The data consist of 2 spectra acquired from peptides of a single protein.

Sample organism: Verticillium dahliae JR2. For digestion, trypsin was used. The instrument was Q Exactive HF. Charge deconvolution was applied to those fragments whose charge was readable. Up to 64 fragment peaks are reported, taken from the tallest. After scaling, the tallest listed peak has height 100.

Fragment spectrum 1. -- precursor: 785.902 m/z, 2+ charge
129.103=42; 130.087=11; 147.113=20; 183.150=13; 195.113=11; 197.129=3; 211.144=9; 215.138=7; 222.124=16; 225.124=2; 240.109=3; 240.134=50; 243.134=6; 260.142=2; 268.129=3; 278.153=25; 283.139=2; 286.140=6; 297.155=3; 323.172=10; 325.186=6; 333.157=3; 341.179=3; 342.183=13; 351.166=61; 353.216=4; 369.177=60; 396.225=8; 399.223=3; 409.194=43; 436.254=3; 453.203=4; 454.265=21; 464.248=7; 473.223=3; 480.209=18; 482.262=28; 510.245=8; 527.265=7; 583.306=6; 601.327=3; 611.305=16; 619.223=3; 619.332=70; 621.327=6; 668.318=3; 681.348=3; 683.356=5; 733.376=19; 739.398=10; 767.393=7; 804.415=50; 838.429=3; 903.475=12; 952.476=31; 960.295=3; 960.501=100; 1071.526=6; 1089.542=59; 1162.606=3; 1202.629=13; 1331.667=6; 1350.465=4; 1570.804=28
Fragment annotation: 147.113 y1; 278.153 y2; 409.194 y3; 619.332 y5; 733.376 y6; 804.415 y7; 903.475 y8; 960.501 y9; 1089.542 y10; 1202.629 y11; 1331.667 y12; 240.134 b2; 369.177 b3; 482.262 b4; 611.305 b5; 668.318 b6; 767.393 b7; 838.429 b8; 952.476 b9; 1162.606 b11; 129.103 y1-H2O; 130.087 y1-NH3; 260.142 y2-H2O; 1071.526 y10-H2O; 222.124 b2-H2O; 351.166 b3-H2O; 464.248 b4-H2O; 341.179 a3; 454.265 a4; 583.306 a5; 739.398 a7; 1570.804 precursor; 183.150 PI-CO internal; 211.144 PI internal; 215.138 EL-CO internal; 225.124 EL-H2O internal; 243.134 EL internal; 268.129 EGV-H2O internal; 283.139 ANP internal; 286.140 EGV internal; 325.186 NPI internal; 342.183 PIM internal; 396.225 ANPI internal; 399.223 LEGV internal; 473.223 PIMM internal
Likeliest peptide: (-17.03)-QKELEGVANPIMMK - 0.99

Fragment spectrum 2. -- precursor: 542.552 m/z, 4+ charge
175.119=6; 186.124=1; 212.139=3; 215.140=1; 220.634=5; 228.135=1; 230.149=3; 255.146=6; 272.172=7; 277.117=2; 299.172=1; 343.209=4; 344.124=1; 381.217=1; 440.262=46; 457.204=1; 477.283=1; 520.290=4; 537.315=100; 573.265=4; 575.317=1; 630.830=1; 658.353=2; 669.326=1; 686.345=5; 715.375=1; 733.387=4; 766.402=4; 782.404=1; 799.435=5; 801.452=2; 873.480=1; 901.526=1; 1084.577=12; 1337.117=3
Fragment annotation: 175.119 y1; 272.172 y2; 343.209 y3; 440.262 y4; 220.634 y4 2+; 537.315 y5; 230.149 b2; 573.265 b5; 686.345 b6; 799.435 b7; 630.830 b11 2+; 766.402 b14 2+; 255.146 y2-NH3; 520.290 y5-NH3; 212.139 b2-H2O; 669.326 b6-NH3; 782.404 b7-NH3; 658.353 a6; 186.124 GK internal; 215.140 LT internal; 228.135 NL internal; 277.117 FE internal; 457.204 DNNL internal
Likeliest peptide: TKDNNLLGKFELTGVPPAPR - 0.99

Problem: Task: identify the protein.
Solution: Hsp70-like protein (BJF96_g302, A0A2J8E5I6).

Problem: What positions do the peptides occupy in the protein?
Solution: TKDNNLLGKFELTGVPPAPR (452-471), QKELEGVANPIMMK (598-611).

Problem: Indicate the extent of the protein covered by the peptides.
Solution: The peptides include 34 of the 651 residues of the protein (5%).